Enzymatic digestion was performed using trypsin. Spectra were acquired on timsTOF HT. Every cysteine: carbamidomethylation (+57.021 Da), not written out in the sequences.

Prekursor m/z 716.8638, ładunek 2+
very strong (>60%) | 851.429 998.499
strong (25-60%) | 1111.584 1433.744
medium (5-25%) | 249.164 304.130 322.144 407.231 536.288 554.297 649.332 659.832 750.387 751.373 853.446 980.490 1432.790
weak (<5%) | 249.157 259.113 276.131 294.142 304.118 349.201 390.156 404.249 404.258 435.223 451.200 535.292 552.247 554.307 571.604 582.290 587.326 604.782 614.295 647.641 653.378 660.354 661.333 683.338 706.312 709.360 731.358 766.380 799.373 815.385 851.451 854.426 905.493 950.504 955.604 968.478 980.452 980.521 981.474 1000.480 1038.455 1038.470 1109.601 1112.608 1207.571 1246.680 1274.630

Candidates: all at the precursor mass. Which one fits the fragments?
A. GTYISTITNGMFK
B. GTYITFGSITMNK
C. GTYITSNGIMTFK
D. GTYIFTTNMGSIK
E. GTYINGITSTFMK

D, i.e. GTYIFTTNMGSIK.

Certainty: near certain, 99%
Annotated peaks:
  404.249 y(4)
  535.292 y(5)
  649.332 y(6)
  750.387 y(7)
  851.429 y(8)
  998.499 y(9)
  1111.584 y(10)
  1274.630 y(11)
  322.144 b(3)
  435.223 b(4)
  582.290 b(5)
  683.338 b(6)
  980.490 y(9)-H2O
  981.474 y(9)-NH3
  304.130 b(3)-H2O
  766.380 b(7)-H2O
  294.142 a(3)
  407.231 a(4)
  554.297 a(5)